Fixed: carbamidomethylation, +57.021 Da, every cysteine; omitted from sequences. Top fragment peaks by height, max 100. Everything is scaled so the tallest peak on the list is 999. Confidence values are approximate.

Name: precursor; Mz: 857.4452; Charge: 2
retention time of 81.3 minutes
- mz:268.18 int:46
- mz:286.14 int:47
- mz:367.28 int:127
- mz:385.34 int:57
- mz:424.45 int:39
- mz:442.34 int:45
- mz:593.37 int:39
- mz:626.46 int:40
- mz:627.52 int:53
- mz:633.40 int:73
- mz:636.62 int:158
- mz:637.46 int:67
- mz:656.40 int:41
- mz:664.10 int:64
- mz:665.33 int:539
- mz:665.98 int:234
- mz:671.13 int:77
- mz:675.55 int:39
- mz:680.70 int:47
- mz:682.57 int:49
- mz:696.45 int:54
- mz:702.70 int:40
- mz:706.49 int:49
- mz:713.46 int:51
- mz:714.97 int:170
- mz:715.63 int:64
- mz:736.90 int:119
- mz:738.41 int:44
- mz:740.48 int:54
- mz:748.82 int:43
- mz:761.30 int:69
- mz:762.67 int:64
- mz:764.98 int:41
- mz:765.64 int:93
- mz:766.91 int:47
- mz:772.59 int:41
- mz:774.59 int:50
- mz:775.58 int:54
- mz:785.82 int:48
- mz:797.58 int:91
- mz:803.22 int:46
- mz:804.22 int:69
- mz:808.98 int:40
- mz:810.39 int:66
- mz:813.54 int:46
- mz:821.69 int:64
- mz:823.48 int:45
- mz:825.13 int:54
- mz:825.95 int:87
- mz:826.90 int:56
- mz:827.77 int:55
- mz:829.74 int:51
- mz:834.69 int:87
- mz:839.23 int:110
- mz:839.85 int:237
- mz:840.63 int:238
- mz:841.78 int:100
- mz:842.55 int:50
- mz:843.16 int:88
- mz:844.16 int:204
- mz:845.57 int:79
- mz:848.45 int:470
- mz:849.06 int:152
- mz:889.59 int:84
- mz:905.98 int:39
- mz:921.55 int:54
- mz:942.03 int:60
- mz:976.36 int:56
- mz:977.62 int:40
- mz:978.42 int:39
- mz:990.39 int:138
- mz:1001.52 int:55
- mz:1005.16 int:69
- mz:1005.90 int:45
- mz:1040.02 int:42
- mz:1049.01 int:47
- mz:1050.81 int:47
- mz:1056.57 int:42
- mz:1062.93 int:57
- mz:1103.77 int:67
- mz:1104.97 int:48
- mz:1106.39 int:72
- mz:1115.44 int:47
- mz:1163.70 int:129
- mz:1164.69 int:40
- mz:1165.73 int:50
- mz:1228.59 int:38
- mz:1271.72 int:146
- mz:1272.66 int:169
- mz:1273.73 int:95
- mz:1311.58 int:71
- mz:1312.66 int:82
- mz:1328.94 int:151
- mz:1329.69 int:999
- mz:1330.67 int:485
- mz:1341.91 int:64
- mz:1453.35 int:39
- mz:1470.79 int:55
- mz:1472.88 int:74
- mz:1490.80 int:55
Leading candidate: ALTVPELTQQM(ox)FDAK(+6) (99%)
Intensity explained: 39%
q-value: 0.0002
Neutral mass: 1712.876 Da
Ions assigned:
m/z 268.18: b3-18
m/z 286.14: b3
m/z 367.28: b4-18
m/z 385.34: b4
m/z 593.37: b6-18
m/z 633.40: y5
m/z 665.33: y11(2+)
m/z 714.97: y12(2+)
m/z 761.30: y6
m/z 765.64: y13(2+)
m/z 848.45: prec-18(2+)
m/z 889.59: y7
m/z 990.39: y8
m/z 1228.59: b11
m/z 1311.58: y11-18
m/z 1312.66: y11-17
m/z 1329.69: y11
m/z 1330.67: y11+i
m/z 1490.80: b13

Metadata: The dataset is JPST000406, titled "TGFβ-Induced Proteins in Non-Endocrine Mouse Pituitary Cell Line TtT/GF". The sample was obtained from Mus musculus. Conditions of this sample: strain: TtT/GF; material: cultured cells; silac mix: vehicle (light) and TGFβ (heavy); fraction: fraction 4. The sample was digested using trypsin. The measurements were made on LTQ Orbitrap. Low-resolution MS/MS; allow 0.5 m/z on fragment masses.